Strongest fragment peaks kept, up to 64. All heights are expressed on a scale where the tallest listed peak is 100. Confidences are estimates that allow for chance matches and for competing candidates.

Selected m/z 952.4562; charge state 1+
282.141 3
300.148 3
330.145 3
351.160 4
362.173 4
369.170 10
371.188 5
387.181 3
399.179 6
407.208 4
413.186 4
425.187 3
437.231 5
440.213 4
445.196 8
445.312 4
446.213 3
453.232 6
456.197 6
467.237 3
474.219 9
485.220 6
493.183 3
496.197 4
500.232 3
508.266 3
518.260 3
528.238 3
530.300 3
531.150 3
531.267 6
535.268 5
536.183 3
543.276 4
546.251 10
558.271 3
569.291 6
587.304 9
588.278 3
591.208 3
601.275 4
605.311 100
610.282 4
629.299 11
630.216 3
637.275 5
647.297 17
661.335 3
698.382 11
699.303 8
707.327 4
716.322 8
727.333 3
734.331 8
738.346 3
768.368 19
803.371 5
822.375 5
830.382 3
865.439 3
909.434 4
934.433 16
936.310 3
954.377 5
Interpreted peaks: y4 at 407.208 | y5 at 508.266 | y6 at 605.311 | y7 at 768.368 | y8 at 865.439 | b4 at 445.196 | b5 at 546.251 | b6 at 647.297 | b7 at 734.331 | y6-H2O at 587.304 | b5-H2O at 528.238 | b6-H2O at 629.299 | b7-H2O at 716.322 | a5 at 518.260 | parent-H2O at 934.433 | internal-PTT-H2O at 282.141 | internal-PTT at 300.148 | internal-YPT at 362.173 | internal-PTTS at 387.181 | internal-PTTSS at 474.219
Sequence: SPYPTTSSL 0.99
Modifications: none
Molecular formula: C42H65N9O16
Calculated monoisotopic mass: 951.4549 Da
Matched intensity: 56%
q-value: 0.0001
Protein match: Aryl hydrocarbon receptor (AHR, P35869)
Species: Homo sapiens
Observed mass: 951.449 Da

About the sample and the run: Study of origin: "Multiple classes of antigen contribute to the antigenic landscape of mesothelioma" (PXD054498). Sampled organism(s): Homo sapiens. The study maps the HLA class I immunopeptidome of mesothelioma to find candidate vaccine antigens such as cancer-testis antigens, endogenous retrovirus peptides and modified peptides. This deposit holds four pleural effusion cell samples, one per patient with epithelioid mesothelioma, each analysed once; there is no control group. Experimental condition: material: pleural effusion cells; clinical group: epithelioid malignant pleural mesothelioma; extract: HLA class I peptides (W6/32 immunoprecipitation). Peptides analyzed as is, no protease digest. The instrument used was Bruker Daltonics timsTOF series.